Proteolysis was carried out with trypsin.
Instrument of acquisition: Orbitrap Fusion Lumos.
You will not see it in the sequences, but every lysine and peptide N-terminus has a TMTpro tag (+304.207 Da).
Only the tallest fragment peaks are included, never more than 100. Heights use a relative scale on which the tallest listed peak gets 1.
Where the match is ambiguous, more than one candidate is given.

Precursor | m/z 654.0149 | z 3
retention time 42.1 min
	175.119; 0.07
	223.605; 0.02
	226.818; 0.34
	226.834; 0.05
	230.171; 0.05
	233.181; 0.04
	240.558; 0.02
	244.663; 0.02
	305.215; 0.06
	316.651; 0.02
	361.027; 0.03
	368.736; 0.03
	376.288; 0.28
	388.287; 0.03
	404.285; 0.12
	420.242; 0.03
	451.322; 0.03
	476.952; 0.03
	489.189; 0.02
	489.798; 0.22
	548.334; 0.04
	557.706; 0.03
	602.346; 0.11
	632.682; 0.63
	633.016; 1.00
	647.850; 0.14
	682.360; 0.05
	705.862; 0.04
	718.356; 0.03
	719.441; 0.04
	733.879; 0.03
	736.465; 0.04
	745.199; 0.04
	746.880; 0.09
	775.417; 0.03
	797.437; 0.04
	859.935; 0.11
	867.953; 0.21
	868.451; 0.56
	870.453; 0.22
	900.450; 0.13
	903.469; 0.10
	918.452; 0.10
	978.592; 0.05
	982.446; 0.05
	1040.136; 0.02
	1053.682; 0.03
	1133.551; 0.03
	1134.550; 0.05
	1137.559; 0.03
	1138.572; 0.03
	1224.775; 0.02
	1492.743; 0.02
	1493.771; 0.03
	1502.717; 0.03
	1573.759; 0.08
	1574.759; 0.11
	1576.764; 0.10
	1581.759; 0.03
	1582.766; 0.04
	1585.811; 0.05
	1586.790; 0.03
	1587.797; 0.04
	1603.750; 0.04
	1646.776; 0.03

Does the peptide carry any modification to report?
Yes. Modification(s): oxidation on M2.

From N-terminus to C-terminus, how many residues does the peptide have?
11 amino acid residues.

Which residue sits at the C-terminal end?
R, that is, arginine.

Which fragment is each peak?
y1 at 175.12, whole tag at 305.22, y3 2+ at 368.74, a1 at 376.29, b1 at 404.29, y5 2+ at 489.80, b3-CH4SO at 602.35, precursor-CH4SO 3+ at 632.68, precursor-CH4SO 3+ 13C at 633.02, y8 2+ at 647.85, y3-NH3 at 719.44, y3 at 736.47, b6-CH4SO at 918.45, y5 at 978.59, b6 at 982.45

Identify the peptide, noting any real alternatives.
VM(+15.99)DSNDLEKER - 98%

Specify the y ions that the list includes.
y1, y3, y5 and y8.